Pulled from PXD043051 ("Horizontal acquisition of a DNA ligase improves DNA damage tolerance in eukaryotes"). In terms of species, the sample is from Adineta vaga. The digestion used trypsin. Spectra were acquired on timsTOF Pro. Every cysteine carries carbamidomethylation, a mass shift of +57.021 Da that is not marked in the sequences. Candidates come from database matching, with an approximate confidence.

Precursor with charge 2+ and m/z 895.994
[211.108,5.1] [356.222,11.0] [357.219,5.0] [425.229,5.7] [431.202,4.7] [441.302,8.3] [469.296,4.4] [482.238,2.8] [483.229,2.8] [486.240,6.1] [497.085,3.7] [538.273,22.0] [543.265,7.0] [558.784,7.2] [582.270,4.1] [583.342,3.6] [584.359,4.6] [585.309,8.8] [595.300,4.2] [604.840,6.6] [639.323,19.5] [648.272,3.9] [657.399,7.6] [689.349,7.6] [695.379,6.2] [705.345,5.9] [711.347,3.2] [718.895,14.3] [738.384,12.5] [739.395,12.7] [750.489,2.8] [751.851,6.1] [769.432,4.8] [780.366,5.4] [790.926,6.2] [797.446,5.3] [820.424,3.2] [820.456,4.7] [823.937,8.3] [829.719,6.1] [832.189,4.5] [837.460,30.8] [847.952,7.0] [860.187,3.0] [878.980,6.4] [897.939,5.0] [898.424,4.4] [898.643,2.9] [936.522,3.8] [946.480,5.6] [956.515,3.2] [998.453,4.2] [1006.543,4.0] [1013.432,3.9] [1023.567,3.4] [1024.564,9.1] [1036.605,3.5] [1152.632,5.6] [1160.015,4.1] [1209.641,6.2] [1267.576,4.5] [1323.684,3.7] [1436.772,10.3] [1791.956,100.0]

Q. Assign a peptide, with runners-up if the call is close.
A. IIEINGQSVVVTPHER - firm, 99%

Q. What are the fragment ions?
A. 538.273 -> y4 | 639.323 -> y5 | 738.384 -> y6 | 837.460 -> y7 | 936.522 -> y8 | 1023.567 -> y9 | 356.222 -> b3 | 469.296 -> b4 | 583.342 -> b5 | 820.424 -> y7-17 | 1006.543 -> y9-17

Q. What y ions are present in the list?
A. y4, y5, y6, y7, y8 and y9.